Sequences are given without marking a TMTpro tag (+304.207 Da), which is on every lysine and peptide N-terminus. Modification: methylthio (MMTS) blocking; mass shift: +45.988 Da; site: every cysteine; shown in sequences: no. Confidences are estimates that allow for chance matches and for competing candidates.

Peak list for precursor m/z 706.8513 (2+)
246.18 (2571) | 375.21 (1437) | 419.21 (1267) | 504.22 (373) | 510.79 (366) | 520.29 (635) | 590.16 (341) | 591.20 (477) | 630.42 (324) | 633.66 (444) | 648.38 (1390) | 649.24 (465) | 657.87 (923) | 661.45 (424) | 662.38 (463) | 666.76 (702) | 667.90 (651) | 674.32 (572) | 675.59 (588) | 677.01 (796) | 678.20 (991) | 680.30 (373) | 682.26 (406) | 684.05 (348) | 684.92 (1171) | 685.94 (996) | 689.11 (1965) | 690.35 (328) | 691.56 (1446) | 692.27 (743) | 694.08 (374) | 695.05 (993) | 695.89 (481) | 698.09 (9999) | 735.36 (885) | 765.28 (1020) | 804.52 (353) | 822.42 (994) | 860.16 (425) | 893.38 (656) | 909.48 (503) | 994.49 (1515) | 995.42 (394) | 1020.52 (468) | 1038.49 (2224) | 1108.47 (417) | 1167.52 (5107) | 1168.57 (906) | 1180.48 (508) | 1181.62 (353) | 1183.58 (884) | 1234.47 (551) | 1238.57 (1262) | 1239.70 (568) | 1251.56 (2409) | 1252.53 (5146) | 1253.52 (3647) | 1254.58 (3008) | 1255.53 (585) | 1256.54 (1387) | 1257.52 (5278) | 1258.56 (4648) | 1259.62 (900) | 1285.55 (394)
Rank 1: NTQSSSEEAR (prob. 99%)
Mods: only the fixed ones
Chemical formula: C49[13C]7H94N16[15N]2O24
Calculated monoisotopic mass: 1411.6864 Da
Mass error: +1.2 ppm
Matched intensity: 44%
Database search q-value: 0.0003
Precursor neutral mass: 1411.688 Da
Order not fixed by the main ion series: none
Ions assigned:
* 246.18 = y2+
* 375.21 = y3+
* 419.21 = b1+
* 504.22 = y4+
* 520.29 = b2+
* 591.20 = y5+
* 630.42 = b3-H2O+
* 648.38 = b3+
* 649.24 = b3+ M+1
* 678.20 = y6+
* 698.09 = parent-H2O++
* 735.36 = b4+
* 765.28 = y7+
* 804.52 = b5-H2O+
* 822.42 = b5+
* 893.38 = y8+
* 909.48 = b6+
* 994.49 = y9+
* 995.42 = y9+ M+1
* 1020.52 = b7-H2O+
* 1038.49 = b7+
* 1167.52 = b8+
* 1168.57 = b8+ M+1
* 1238.57 = b9+
* 1239.70 = b9+ M+1

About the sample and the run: Material from Homo sapiens was analysed. The study used BioID proximity labelling to identify proteins near the receptor tyrosine kinase ALK in neuroblastoma cells. Cells expressing inducible ALK-BirA* fusions were stimulated with ALKAL ligands with or without the ALK inhibitor lorlatinib. Biotinylated proteins were pulled down and quantified by TMT multiplexing. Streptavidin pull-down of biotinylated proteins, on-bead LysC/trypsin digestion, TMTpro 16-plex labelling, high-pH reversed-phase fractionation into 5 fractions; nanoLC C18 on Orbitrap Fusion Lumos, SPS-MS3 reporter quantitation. Sample conditions: strain: neuroblastoma cell line expressing inducible ALK-BirA*; material: cells; extract: streptavidin pull-down of biotinylated proteins. Digested with trypsin. Spectra were acquired by CID fragmentation; the instrument was Orbitrap Fusion Lumos. Expect fragment mass errors of up to 0.5 m/z.